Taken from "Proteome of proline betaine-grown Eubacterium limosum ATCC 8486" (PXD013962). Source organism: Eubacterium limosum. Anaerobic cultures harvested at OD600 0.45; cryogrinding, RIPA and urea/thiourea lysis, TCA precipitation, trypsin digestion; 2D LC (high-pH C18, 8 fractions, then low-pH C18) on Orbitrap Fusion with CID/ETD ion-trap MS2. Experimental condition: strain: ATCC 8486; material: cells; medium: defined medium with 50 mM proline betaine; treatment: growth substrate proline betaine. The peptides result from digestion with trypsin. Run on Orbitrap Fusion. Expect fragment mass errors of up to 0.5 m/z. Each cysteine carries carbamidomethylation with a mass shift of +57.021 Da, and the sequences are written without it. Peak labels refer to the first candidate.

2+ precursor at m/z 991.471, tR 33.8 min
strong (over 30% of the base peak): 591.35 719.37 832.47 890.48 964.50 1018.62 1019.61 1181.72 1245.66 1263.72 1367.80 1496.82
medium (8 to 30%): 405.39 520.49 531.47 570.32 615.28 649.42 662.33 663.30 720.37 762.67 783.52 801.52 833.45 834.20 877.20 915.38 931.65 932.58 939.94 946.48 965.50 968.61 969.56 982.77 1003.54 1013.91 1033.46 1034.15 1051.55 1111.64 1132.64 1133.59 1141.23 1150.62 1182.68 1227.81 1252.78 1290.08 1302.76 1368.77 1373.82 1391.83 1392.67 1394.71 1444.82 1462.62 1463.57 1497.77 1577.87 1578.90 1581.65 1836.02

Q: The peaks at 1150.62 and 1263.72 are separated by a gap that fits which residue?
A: Here the gap is 113.10, a match for leucine or isoleucine (L/I) with its residue mass of 113.08.

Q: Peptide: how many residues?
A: The peptide is 20 residues long.

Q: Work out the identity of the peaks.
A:
y4 405.39
y6 591.35
y7 662.33
y8 719.37
y9 832.47
y10 931.65
y11 1018.62
y12 1181.72
y13 1252.78
y14 1367.80
y15 1496.82
y17²⁺ 834.20
y18²⁺ 890.48
b6 615.28
b8 801.52
b9 964.50
b10 1051.55
b11 1150.62
b12 1263.72
b14 1391.83
b16 1577.87
b19 1836.02
b8-H2O 783.52
b9-H2O 946.48
b10-H2O 1033.46
b11-H2O 1132.64
b12-H2O 1245.66
b13-H2O 1302.76
b14-H2O 1373.82
b15-H2O 1444.82
parent-H2O²⁺ 982.77
y7 M+1 663.30
y8 M+1 720.37
y9 M+1 833.45
y10 M+1 932.58
b9 M+1 965.50
y11 M+1 1019.61
b11-H2O M+1 1133.59
y12 M+1 1182.68
y14 M+1 1368.77
b14 M+1 1392.67
y15 M+1 1497.77

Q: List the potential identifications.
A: SDLGLEDAYSVLGAADSGNK (0.99)

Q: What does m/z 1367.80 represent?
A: The peak at m/z 1367.80 comes from y14, that is, the last 14 residues (DAYSVLGAADSGNK), charge 1+.

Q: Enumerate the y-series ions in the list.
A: y4, y6, y7, y8, y9, y10, y11, y12, y13, y14, y15, y17 and y18.